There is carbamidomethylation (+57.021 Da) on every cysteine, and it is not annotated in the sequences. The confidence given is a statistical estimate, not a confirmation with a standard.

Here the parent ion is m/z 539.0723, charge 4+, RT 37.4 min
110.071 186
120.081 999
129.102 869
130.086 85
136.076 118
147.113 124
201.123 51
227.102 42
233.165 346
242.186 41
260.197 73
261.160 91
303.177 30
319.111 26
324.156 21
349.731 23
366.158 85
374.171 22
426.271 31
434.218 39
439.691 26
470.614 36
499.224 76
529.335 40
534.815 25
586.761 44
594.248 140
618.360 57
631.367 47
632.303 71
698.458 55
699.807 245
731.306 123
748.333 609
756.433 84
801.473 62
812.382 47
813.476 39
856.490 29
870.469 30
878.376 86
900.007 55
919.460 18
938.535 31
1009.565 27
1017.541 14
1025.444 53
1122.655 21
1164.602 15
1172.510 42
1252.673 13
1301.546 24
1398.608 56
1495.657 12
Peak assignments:
147.11  y1 +K
260.20  y2 +L
631.37  y5 +LEE
801.47  y7 +GL
938.54  y8 +H
1009.57  y9 +A
1122.66  y10 +L
756.43  y14++
856.49  y16++ +SL
900.01  y17++ +S
242.19  b2 +KL
529.34  b5 +LSS
470.61  b14+++
129.10  y1-H2O
130.09  y1-NH3
534.82  prec-NH3++++
110.07  imm(H)
120.08  imm(F)
Candidate: KLLSSLGGFKLAHGLLEELK, almost certain
Elemental formula: C100H169N25O27
Precursor mass error: -0.9 ppm
Bonds covered: 13 of 19
Organism: Homo sapiens
Observed mass: 2152.260 Da
Residues whose order the peaks leave open: K1-L2, G7-K10, L16-E18

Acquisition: The analysed material came from Homo sapiens. The proteins had been digested by trypsin. Tandem mass spectra were obtained by HCD.